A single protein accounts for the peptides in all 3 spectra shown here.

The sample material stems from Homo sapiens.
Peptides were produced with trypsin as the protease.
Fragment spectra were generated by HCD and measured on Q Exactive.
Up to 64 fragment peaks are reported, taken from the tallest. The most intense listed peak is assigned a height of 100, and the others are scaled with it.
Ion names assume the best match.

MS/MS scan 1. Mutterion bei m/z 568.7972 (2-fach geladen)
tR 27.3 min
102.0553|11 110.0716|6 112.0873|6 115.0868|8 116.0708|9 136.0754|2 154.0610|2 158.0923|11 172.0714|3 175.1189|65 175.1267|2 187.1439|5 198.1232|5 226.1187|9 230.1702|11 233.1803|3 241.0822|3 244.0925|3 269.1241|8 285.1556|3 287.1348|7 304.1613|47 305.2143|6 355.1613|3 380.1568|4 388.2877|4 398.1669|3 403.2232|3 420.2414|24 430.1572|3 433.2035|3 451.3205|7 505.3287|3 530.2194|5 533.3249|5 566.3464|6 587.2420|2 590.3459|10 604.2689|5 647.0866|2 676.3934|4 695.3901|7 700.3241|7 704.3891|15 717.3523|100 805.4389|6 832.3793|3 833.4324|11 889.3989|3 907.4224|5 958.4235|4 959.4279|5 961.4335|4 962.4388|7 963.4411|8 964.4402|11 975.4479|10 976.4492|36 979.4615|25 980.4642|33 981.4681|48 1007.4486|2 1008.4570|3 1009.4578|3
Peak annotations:
y1 +R	175.1189
y2 +E	304.1613
y3 +E	433.2035
y5 +GN	604.2689
y6 +L	717.3523
b1 +[TMTpro]-D	420.2414
b2 +L	533.3249
b3 +G	590.3459
b4 +N	704.3891
b5 +E	833.4324
y1-NH3	158.0923
y2-NH3	287.1348
y4-NH3	530.2194
y5-NH3	587.2420
y6-NH3	700.3241
a2	505.3287
a4	676.3934
a5	805.4389
internal-GN	172.0714
internal-NE	244.0925
internal-LGN	285.1556
internal-GNEE	430.1572
E immonium	102.0553
R-NH3 immonium	112.0873
tag ion	305.2143
Putative peptide: [TMTpro]-DLGNEER
Match confidence: near certain

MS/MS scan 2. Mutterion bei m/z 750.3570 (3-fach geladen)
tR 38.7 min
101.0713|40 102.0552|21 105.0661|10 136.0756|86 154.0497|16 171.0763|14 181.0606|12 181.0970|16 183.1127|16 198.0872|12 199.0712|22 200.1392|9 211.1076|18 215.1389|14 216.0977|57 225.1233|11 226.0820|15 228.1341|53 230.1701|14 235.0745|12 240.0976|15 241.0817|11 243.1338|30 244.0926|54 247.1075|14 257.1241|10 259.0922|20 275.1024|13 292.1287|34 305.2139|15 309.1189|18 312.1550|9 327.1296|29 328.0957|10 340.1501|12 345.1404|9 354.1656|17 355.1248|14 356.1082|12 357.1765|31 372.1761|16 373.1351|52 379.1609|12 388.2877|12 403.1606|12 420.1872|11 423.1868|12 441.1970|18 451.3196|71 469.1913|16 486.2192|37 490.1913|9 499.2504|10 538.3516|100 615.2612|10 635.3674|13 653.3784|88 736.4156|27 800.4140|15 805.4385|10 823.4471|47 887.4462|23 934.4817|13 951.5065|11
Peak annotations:
y1 +K[TMTpro]	451.3196
y2 +S	538.3516
y3 +D	653.3784
y4 +M[Oxidation]	800.4140
y5 +S	887.4462
b2 +IN	228.1341
b3 +E	357.1765
b4 +E	486.2192
y3-H2O	635.3674
y4-CH4SO	736.4156
y5-CH4SO	823.4471
y6-CH4SO	951.5065
y6-H2O^2+	499.2504
b2-NH3	211.1076
b3-NH3	340.1501
b4-NH3	469.1913
a2	200.1392
internal-ESQ-H2O	327.1296
internal-ESQ	345.1404
internal-EEL-H2O	354.1656
internal-NEE-H2O	355.1248
internal-EEL	372.1761
internal-NEE	373.1351
internal-SQY	379.1609
internal-QYQ	420.1872
Q immonium	101.0713
E immonium	102.0552
Y immonium	136.0756
tag ion	305.2139
Putative peptide: INEELESQYQQSM[Oxidation]DSK[TMTpro]
Match confidence: near certain

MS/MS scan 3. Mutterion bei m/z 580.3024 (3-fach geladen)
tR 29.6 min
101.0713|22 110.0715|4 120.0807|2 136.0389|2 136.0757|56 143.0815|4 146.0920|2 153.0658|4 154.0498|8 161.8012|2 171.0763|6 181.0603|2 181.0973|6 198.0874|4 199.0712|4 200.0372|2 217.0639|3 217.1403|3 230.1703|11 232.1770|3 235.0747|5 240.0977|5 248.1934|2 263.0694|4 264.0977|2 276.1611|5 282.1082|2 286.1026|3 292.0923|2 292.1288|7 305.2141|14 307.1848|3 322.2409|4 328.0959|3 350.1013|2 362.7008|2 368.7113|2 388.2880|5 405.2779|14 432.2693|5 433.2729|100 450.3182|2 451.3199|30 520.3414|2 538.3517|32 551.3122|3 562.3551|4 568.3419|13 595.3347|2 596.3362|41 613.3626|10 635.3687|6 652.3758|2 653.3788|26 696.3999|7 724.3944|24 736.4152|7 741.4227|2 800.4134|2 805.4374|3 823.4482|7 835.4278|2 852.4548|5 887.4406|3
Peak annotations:
y1 +K[TMTpro]	451.3199
y2 +S	538.3517
y3 +D	653.3788
y4 +M[Oxidation]	800.4134
y5 +S	887.4406
b1 +[TMTpro]-Q	433.2729
b2 +Y	596.3362
b3 +Q	724.3944
b4 +Q	852.4548
y2-H2O	520.3414
y3-H2O	635.3687
y4-CH4SO	736.4152
y5-CH4SO	823.4482
b4-NH3	835.4278
a1	405.2779
a2	568.3419
a3	696.3999
internal-SM[Oxidation]-H2O	217.0639
internal-SM[Oxidation]	235.0747
internal-M[Oxidation]D	263.0694
internal-YQ	292.1288
internal-SM[Oxidation]D	350.1013
Q immonium	101.0713
Y immonium	136.0757
tag ion	305.2141
Putative peptide: [TMTpro]-QYQQSM[Oxidation]DSK[TMTpro]
Match confidence: near certain

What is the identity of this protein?
Small acidic protein (SMAP, O00193).

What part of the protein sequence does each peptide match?
DLGNEER (31-37), INEELESQYQQSMDSK (76-91), QYQQSMDSK (83-91).

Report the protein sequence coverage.
They cover 23 of 183 residues (13%).